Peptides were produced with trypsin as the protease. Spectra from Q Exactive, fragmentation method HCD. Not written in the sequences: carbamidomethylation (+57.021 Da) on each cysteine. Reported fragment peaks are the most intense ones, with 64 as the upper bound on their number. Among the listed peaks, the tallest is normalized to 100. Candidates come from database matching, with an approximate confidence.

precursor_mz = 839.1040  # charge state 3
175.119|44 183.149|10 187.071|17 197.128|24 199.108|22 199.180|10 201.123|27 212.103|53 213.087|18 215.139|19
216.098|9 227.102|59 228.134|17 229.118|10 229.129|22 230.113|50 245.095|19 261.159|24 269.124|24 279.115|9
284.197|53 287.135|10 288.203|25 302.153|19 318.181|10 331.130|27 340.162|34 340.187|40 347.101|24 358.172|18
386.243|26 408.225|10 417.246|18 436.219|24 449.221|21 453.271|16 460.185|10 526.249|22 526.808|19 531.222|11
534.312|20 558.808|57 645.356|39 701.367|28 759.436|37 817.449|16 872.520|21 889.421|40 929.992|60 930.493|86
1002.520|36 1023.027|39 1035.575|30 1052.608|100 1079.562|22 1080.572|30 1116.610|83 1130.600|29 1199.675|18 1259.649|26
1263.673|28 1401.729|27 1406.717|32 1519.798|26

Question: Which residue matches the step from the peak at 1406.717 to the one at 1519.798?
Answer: Gap 113.081: leucine or isoleucine (L/I), residue mass 113.084.

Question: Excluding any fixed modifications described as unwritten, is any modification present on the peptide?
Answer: No, nothing to report.

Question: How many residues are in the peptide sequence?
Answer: 22 residues long.

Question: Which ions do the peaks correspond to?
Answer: 175.119: y1, 212.103: b3-H2O, 230.113: b3, 287.135: y2-NH3, 340.162: b4-H2O, 340.187: internal-PEL, 358.172: b4, 417.246: y3, 453.271: internal-PELL, 645.356: y5, 889.421: y7, 929.992: y15(2+), 930.493: y15(2+)+i, 1023.027: y17(2+), 1079.562: y18(2+), 1130.600: y9, 1259.649: y10, 1406.717: y11, 1519.798: y12

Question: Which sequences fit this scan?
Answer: AGTQLGEPELLFEKIEDEVIER (very high, 99%)

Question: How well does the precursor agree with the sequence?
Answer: Using the theoretical m/z of 839.1024, one obtains an error of +1.9 ppm.

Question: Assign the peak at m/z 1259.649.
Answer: m/z 1259.649 is labelled y10, which refers to the last 10 residues (EKIEDEVIER), charge 1+.

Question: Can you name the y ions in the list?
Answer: y1, y3, y5, y7, y9, y10, y11, y12, y15, y17 and y18.

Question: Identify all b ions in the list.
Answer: b3 and b4.